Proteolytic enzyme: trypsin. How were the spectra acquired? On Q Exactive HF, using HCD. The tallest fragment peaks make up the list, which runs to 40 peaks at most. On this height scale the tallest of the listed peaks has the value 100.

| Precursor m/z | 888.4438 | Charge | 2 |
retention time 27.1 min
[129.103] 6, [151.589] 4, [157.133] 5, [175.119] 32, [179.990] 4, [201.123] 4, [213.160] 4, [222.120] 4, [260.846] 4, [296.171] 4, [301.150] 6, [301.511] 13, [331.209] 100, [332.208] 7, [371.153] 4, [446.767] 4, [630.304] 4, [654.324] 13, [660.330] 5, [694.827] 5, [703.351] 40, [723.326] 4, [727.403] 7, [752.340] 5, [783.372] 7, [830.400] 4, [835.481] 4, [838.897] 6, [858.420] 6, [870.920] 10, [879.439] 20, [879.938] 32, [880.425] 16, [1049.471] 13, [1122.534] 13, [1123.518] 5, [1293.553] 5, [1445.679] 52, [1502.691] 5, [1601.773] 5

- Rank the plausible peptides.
  ALADSLRHEEHAN[Deamidated]GVR, probability 99%

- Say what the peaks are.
  a2+ (157.13) | y1+ (175.12) | int(SL) (201.12) | y3+ (331.21) | b11++ (630.30) | y6+ (654.32) | y12-NH3++ (694.83) | y12++ (703.35) | b7+ (727.40) | y13-NH3++ (752.34) | y7+ (783.37) | precursor-H2O++ (879.44) | precursor-NH3++ (879.94) | y9+ (1049.47) | b10+ (1122.53) | b13+ (1445.68) | b14+ (1502.69) | b15+ (1601.77)

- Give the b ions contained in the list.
  b7, b10, b11, b13, b14 and b15.